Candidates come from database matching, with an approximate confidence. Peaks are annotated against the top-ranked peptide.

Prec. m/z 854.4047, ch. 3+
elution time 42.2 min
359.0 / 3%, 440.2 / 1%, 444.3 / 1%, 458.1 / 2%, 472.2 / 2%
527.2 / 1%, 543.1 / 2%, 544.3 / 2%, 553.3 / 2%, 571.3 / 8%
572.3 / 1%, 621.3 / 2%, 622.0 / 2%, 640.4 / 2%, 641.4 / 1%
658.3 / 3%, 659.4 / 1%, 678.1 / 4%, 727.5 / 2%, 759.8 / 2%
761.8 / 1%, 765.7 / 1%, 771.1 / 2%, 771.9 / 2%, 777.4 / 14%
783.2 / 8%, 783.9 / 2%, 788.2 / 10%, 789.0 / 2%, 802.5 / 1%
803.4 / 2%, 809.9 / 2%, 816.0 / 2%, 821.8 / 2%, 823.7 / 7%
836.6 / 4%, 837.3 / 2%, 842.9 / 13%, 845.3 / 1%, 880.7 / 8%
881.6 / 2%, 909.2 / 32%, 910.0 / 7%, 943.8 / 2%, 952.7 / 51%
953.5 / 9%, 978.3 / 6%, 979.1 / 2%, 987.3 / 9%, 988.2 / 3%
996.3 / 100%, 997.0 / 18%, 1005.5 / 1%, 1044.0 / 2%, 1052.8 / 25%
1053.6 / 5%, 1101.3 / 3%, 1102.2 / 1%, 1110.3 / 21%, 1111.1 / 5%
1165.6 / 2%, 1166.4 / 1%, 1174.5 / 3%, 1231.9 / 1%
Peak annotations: 458.1 -> b4+; 571.3 -> b5+; 572.3 -> b5+ iso1; 658.3 -> b6+; 678.1 -> y13++; 783.2 -> y23+++; 788.2 -> y7+ or y15++; 823.7 -> y16++; 880.7 -> y17++; 909.2 -> y18++; 952.7 -> y19++; 987.3 -> b10+; 988.2 -> b10+ iso1; 996.3 -> y20++; 1052.8 -> y21++; 1110.3 -> y22++
Proposed sequence: VDQDLSSGNAGYLTGASHEDLQAGR, 90%
Modified residues: none | Elemental formula: C105H165N33O42 | Precursor mass error: +5.2 ppm | Intensity explained: 66% | Measured neutral mass: 2560.192 Da | Order not shown by the fragments: V1-D2, G11-Y12, L13-R25

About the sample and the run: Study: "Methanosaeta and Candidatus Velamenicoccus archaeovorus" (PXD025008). Experimental condition: run type: fraction series; organism: Methanosaeta and Candidatus Velamenicoccus archaeovorus (enrichment culture); material: cells; medium: methanogenic medium with limonene as carbon source; fraction: gel slice 10. Digest: trypsin. Instrument: LTQ Orbitrap Velos, CID. Fragments were measured at unit resolution, so match them within 0.5 m/z.